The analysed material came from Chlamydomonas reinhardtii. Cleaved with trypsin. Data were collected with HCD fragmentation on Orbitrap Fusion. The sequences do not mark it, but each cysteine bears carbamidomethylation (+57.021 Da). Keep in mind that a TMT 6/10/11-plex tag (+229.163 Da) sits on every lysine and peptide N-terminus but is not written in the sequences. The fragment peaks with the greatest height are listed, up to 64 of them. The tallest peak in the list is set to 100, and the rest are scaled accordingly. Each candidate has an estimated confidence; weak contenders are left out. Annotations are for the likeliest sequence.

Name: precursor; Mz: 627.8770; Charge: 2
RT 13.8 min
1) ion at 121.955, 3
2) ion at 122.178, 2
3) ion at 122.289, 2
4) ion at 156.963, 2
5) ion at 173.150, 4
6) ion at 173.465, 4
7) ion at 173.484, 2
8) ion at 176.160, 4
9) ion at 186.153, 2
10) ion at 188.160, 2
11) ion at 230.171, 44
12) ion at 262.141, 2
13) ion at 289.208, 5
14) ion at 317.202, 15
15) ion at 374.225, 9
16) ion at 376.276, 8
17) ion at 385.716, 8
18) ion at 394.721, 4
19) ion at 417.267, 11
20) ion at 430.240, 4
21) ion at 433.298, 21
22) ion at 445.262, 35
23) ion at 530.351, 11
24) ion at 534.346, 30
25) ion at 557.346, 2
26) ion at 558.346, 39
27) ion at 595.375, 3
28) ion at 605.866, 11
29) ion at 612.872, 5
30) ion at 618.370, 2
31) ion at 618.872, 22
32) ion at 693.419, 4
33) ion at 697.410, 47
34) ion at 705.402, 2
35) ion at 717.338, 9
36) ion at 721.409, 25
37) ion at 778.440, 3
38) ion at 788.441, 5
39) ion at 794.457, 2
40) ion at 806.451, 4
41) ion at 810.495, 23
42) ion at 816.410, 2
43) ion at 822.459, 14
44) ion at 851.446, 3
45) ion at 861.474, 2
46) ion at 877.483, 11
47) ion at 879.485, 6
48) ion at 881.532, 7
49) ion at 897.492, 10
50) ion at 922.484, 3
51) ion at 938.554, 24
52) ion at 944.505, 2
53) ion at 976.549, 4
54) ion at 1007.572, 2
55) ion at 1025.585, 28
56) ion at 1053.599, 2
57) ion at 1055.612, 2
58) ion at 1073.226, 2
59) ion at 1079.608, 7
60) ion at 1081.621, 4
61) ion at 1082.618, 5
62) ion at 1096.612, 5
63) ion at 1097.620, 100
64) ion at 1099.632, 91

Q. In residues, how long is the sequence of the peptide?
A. 8 residues in total.

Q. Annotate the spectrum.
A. 376.28: y(1) +K | 433.30: y(2) +G | 534.35: y(3) +T | 697.41: y(4) +Y | 810.50: y(5) +I | 881.53: y(6) +A | 938.55: y(7) +G | 317.20: b(1) +S | 374.23: b(2) +G | 445.26: b(3) +A | 558.35: b(4) +I | 721.41: b(5) +Y | 822.46: b(6) +T | 879.49: b(7) +G | 861.47: b(7)-H2O | 289.21: a(1) | 417.27: a(3) | 530.35: a(4) | 693.42: a(5) | 618.87: parent-H2O(2+) | 230.17: intact tag

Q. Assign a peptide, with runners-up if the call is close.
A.
* SGAIYTGK, 99%

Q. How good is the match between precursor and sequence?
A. Calculated m/z: 627.8765; error: +0.7 ppm.

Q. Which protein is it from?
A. SRCR domain-containing protein (CHLRE_10g458850v5, A0A2K3DBQ4), residues 206 to 213.

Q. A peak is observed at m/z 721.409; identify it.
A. The peak at m/z 721.409 comes from b(5), that is, the first 5 residues (SGAIY), charge 1+.